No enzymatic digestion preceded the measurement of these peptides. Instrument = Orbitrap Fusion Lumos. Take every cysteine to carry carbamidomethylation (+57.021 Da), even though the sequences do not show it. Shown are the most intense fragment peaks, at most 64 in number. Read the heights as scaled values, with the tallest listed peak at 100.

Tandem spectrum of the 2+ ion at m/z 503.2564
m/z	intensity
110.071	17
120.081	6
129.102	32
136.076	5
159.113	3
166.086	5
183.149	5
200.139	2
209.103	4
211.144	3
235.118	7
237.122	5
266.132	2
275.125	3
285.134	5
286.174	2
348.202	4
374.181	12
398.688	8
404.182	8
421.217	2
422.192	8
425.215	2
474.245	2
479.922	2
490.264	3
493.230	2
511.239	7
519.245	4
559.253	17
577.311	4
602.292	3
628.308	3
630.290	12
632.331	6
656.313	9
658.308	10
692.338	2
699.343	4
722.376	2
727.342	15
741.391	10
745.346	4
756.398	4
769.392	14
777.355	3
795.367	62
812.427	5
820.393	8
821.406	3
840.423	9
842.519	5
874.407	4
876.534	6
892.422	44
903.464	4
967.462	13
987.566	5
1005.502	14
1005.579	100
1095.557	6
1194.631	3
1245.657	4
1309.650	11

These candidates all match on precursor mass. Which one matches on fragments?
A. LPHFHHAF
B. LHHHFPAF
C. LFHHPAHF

Candidate A: LPHFHHAF. Matched b and y ion counts: 12 for A, 5 for B and 6 for C.

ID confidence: 0.99
Matched peaks: y6 795.367, y7 892.422, int. HFHH 559.253, immonium H 110.071, int. PHFHHA 727.342, precursor 1005.502, b6 769.392, y3 374.181, y5 658.308, a6 741.391, b7 840.423, int. HFH 422.192, y4 511.239, b5 632.331, immonium F 120.081, y2 237.122, a7 812.427, a2 183.149, y1 166.086, int. PHFH 519.245, b3 348.202, b2 211.144, y4-18 493.230